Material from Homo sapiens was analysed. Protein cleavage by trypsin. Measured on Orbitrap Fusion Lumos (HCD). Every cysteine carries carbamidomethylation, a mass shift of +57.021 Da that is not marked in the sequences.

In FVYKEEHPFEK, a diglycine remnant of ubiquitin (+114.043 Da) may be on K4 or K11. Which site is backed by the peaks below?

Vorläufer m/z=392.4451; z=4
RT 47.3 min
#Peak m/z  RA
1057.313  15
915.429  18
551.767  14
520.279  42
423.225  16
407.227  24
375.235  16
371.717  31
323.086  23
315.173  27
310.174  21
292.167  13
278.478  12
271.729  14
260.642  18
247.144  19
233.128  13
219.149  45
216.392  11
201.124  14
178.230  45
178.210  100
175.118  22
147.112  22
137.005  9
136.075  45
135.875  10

The signal assigned to y1 at 147.112, y4 2+ at 260.642 and y4 at 520.279 is compatible with K4 and not with K11. The answer is K4, corresponding to FVYK(+114.04)EEHPFEK.

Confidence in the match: 0.99
Annotation: 136.08 imm(Y), 147.11 y1, 219.15 a2, 247.14 b2, 260.64 y4 2+, 423.23 y3, 520.28 y4, 915.43 y7